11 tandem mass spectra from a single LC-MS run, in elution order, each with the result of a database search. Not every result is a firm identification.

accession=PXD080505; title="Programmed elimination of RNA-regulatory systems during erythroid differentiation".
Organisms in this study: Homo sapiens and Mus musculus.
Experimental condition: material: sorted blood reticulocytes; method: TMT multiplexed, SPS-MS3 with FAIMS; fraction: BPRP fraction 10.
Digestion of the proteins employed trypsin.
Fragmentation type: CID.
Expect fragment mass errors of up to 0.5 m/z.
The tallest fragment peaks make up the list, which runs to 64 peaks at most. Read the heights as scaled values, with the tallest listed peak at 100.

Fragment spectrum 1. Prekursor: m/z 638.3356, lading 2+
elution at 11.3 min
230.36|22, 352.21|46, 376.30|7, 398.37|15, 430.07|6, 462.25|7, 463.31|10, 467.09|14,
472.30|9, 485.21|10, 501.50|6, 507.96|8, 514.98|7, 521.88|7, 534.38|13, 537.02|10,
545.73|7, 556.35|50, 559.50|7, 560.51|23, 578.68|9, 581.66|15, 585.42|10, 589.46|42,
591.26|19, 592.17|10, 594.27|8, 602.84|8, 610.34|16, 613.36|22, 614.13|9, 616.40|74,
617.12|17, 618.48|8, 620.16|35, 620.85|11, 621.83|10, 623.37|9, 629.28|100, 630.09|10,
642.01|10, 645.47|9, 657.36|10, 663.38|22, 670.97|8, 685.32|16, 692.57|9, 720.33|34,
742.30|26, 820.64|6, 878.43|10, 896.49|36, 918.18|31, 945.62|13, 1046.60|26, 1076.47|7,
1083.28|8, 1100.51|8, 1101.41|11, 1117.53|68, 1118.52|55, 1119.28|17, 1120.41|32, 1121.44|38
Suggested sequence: [TMT6plex]-TMEEASK[TMT6plex] with a sodium ion in place of a proton (+21.982 Da) (unlocalised) (likely)
Fragment ions:
- precursor-H2O++, 629.28
- b4+, 742.30
- y4+, 663.38
- b3+, 613.36
- y6+, 945.62
- y3+, 534.38
- y2+, 463.31
- a3+, 585.42
- y1+, 376.30
- b2+, 462.25

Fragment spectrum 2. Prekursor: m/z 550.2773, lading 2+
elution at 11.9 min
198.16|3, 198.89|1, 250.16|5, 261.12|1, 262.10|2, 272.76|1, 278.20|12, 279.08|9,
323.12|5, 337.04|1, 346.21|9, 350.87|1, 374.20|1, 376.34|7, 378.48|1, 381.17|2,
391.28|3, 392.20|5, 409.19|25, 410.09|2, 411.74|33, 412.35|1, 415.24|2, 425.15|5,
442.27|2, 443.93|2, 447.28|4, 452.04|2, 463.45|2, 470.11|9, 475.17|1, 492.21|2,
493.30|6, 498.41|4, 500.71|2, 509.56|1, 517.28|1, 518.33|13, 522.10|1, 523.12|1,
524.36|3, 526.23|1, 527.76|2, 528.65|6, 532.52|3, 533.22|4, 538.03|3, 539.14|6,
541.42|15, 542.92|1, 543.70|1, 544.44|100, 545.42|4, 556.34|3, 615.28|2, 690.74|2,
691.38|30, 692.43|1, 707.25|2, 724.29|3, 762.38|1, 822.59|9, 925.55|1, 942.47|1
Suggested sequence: NYMM[Oxidation]PAK[TMT6plex] (confident)
Intensity explained: 72% | Cleavages seen: 6 of 6 | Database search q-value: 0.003 | Order not fixed by the main ion series: none
Fragment ions:
- y3+, 544.44
- y5++, 411.74
- y4+, 691.38
- b3+, 409.19
- precursor-H2O++, 541.42
- b2+, 278.20
- y4++, 346.21
- y5+, 822.59
- y1+, 376.34
- b4-NH3+, 539.14
- y6++, 493.30
- b3-NH3+, 392.20
- a2+, 250.16
- y2+, 447.28
- y3+ isotope, 545.42
- b3-H2O+, 391.28
- b6+, 724.29
- b4+, 556.34
- a3+, 381.17
- b3+ isotope, 410.09
- y4+ isotope, 692.43

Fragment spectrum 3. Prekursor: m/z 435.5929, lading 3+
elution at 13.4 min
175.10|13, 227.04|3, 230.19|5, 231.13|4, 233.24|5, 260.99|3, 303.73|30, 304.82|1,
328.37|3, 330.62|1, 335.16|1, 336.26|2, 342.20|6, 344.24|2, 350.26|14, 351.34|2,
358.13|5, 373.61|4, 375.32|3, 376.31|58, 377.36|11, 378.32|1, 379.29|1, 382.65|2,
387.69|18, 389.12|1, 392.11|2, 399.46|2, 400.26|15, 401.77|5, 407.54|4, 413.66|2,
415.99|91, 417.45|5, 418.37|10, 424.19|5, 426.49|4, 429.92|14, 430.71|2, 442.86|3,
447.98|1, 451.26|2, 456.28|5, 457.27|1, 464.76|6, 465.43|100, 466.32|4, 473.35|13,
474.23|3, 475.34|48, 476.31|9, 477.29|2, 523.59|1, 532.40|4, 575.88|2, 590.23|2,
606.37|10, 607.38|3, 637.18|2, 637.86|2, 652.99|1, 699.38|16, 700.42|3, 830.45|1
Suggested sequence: [TMT6plex]-KDPEMVK[TMT6plex] (possible); K[TMT6plex]DPEMVK[TMT6plex] (unlikely)
The peaks do not settle the modification site.
Fragment ions (top candidate):
- b6++, 465.43
- b5++, 415.99
- y1+, 376.31
- y2+, 475.34
- y3++, 303.73
- b4+, 699.38
- precursor-H2O+++, 429.92
- b4++, 350.26
- b2+, 473.35
- y1+ isotope, 377.36
- y3+, 606.37
- y2+ isotope, 476.31
- b4+ isotope, 700.42
- y3+ isotope, 607.38
- b5+, 830.45

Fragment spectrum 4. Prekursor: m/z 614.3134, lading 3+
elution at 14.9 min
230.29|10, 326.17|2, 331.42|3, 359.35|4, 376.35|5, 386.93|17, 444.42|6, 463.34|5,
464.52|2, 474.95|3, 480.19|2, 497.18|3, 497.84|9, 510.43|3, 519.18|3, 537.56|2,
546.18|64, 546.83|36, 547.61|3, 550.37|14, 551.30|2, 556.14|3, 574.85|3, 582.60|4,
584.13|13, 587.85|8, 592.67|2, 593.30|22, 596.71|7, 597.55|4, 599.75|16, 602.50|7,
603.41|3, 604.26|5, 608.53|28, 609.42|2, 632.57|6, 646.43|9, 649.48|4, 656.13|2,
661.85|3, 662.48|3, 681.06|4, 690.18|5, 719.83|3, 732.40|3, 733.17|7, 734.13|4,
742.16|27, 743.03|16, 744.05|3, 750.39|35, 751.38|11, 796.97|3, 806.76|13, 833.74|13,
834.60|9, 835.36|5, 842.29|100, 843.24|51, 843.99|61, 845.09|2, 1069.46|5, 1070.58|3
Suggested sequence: [TMT6plex]-EC[Carbamidomethyl]HLNADTVSSK[TMT6plex] and a sodium ion in place of a proton (+21.982 Da), position not fixed by the fragments (probable)
Fragment ions:
- b7++, 546.18
- y5+, 750.39
- precursor-H2O+++, 608.53
- y11++, 742.16
- y9++, 593.30
- y3+, 550.37
- b9++, 646.43
- b8-H2O++, 587.85
- y6++, 444.42
- y2+, 463.34
- y1+, 376.35
- y4+, 649.48
- y10++, 661.85
- b2+, 519.18
- y5-H2O+, 732.40
- y3+ isotope, 551.30

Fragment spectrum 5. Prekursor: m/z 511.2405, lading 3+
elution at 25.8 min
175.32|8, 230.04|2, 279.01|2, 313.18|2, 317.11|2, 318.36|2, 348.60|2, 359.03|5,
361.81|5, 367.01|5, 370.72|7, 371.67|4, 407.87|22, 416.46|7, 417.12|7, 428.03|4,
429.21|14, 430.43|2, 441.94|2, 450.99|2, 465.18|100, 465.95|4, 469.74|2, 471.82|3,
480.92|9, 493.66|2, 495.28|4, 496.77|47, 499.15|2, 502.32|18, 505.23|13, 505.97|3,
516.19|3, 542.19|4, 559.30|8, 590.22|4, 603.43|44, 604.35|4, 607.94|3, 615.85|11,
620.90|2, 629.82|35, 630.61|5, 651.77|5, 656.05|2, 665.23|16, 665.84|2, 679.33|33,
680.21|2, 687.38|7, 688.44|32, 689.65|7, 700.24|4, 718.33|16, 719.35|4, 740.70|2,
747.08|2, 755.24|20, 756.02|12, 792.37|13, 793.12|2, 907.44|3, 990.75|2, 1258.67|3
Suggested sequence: [TMT6plex]-SLC[Carbamidomethyl]SDDTPMVR with a sodium ion in place of a proton (+21.982 Da); the site is not settled (probable)
Fragment ions:
- b6++, 465.18
- y5+, 603.43
- b9++, 629.82
- b10++, 679.33
- y4+, 502.32
- precursor-H2O+++, 505.23
- b5+, 792.37
- y1+, 175.32
- y6++, 370.72
- y5+ isotope, 604.35
- b3+, 590.22
- b9+, 1258.67
- y8++, 471.82
- b9-H2O++, 620.90

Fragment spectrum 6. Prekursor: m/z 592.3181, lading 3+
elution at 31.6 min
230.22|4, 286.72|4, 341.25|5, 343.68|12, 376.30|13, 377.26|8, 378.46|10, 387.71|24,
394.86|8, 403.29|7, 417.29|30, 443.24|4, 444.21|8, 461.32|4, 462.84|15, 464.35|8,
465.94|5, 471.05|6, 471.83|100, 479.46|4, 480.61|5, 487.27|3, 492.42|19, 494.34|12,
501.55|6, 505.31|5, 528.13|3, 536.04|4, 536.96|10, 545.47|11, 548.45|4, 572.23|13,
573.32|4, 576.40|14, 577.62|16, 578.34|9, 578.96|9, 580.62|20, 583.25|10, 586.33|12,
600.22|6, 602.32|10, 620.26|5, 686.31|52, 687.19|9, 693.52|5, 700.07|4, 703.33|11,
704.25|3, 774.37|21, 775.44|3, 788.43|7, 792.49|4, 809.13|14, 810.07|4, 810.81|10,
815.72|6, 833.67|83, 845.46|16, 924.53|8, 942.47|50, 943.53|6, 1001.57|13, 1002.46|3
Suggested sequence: [TMT6plex]-DVQNFPAAT[Dehydrated]DEK[TMT6plex] (probable)
Intensity explained: 58% | Cleavages seen: 10 of 11 | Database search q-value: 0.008 | Order not fixed by the main ion series: D1-V2
Fragment ions:
- y7++, 471.83
- b4+, 686.31
- y7+, 942.47
- b5++, 417.29
- y5++, 387.71
- y5+, 774.37
- b7-H2O++, 492.42
- y6+, 845.46
- y7-H2O++, 462.84
- y1+, 376.30
- b3+, 572.23
- b7+, 1001.57
- precursor-H2O+++, 586.33
- y4+, 703.33
- y8++, 545.47
- b8++, 536.96
- y9++ or y3-H2O+, 602.32
- b9++, 578.34
- b4+ isotope, 687.19
- b2+, 444.21
- y7+ isotope, 943.53
- y2+, 505.31
- y3+, 620.26
- b3+ isotope, 573.32
- y2-H2O+, 487.27
- y5+ isotope, 775.44
- b7+ isotope, 1002.46
- y4+ isotope, 704.25

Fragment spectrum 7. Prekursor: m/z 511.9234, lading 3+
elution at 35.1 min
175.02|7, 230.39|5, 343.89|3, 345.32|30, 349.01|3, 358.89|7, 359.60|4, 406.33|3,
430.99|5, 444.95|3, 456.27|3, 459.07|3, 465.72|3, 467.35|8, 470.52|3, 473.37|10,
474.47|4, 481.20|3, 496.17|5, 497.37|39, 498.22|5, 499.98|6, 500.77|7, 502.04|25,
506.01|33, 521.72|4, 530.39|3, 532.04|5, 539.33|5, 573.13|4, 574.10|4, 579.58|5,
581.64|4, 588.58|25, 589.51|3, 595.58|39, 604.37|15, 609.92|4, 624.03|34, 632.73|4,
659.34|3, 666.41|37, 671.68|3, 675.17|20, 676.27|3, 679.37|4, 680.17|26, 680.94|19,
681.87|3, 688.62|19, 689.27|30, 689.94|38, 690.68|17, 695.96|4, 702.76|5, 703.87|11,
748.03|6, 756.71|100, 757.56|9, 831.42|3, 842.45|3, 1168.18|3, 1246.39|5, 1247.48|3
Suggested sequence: [TMT6plex]-ENMAYTVEGIR with a sodium ion in place of a proton (+21.982 Da); the site is not settled (probable)
Fragment ions:
- b8++ or y5+, 595.58
- b9++, 624.03
- precursor-H2O+++, 506.01
- y3+, 345.32
- b10++, 680.17
- y10++, 588.58
- b4+, 675.17
- b3+, 604.37
- b2+, 473.37
- y4+, 496.17
- b2+ isotope, 474.47
- y8++, 465.72
- b2-NH3+, 456.27
- b6++, 470.52
- y6++, 349.01
- b4+ isotope, 676.27

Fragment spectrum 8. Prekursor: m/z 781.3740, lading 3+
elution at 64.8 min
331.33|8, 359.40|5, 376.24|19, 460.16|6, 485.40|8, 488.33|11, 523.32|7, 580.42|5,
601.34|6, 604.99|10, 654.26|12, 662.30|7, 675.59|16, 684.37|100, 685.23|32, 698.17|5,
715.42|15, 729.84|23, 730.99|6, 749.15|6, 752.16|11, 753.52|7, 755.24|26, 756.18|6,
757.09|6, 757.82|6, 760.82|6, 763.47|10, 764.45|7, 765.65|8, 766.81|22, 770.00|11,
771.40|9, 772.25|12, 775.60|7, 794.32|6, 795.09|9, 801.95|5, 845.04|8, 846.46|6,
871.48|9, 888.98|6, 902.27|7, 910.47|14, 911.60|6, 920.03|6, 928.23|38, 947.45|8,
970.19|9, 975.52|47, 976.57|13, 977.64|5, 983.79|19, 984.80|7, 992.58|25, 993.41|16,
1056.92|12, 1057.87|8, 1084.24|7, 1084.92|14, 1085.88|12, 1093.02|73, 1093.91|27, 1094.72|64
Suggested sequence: none found

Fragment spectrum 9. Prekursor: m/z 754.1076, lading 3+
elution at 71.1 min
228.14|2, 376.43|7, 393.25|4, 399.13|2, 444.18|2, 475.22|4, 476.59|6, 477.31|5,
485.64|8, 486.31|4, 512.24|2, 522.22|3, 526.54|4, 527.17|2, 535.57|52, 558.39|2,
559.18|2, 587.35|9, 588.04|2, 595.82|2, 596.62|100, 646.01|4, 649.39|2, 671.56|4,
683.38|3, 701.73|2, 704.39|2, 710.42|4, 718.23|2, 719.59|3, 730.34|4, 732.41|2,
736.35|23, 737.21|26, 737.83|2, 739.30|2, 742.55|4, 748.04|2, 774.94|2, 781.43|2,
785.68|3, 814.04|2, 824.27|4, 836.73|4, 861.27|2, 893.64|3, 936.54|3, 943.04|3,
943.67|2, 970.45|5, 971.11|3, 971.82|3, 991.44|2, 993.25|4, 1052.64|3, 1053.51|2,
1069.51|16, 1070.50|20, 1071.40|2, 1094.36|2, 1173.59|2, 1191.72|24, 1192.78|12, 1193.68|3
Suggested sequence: [TMT6plex]-TLNINGQVPTGD[Dehydrated]GPPLVK[TMT6plex] (likely); [TMT6plex]-TLNINGQVPT[Dehydrated]GDGPPLVK[TMT6plex] (unlikely)
The peaks do not settle the modification site.
Fragment ions (top candidate):
- y10++, 596.62
- b8++, 535.57
- y10+, 1191.72
- b8+, 1069.51
- y10+ isotope, 1192.78
- y10-H2O++, 587.35
- b7+, 970.45
- y2+, 475.22
- y11++, 646.01
- b17++, 943.04
- b16++, 893.64
- y7+, 936.54
- b3+, 558.39
- b2+, 444.18

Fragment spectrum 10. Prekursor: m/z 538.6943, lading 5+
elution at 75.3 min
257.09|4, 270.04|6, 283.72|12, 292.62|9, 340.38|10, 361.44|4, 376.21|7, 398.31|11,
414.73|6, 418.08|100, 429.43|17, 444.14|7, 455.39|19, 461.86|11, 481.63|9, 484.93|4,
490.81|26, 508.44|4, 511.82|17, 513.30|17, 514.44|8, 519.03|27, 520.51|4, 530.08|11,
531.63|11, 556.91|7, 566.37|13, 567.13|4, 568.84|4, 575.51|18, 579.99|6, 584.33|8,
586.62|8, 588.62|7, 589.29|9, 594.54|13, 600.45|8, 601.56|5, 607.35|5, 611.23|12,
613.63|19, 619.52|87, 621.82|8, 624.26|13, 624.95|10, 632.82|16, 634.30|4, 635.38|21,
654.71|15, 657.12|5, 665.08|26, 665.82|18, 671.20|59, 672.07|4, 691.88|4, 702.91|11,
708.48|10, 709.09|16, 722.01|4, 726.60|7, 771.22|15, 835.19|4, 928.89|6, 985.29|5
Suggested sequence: unidentified

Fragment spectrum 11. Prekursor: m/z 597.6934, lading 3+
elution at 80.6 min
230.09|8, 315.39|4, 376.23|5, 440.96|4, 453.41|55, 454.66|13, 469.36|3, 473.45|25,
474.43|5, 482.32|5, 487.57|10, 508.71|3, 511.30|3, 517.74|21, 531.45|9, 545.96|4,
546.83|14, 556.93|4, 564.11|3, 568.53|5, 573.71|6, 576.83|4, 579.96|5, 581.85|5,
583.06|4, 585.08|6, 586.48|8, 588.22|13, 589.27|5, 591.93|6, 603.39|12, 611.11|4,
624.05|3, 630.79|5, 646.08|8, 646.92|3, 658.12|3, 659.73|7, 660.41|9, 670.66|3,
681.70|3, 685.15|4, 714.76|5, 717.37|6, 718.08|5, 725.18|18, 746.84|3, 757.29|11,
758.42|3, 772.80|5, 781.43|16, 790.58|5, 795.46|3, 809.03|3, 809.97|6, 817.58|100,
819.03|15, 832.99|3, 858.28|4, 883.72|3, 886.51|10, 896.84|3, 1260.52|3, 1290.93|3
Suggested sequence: [TMT6plex]-LTSPEEIALLPK[TMT6plex] + a sodium ion in place of a proton (+21.982 Da) (site open) (probable)
Fragment ions:
- y2+, 473.45
- y7++, 517.74
- y11++, 725.18
- b8++, 546.83
- b9++, 603.39
- b5+, 757.29
- b3+, 531.45
- y3+, 586.48
- y1+, 376.23
- y3-H2O+, 568.53
- y2+ isotope, 474.43
- a1+, 315.39
- b5+ isotope, 758.42
- b7++, 511.30
- y6+, 883.72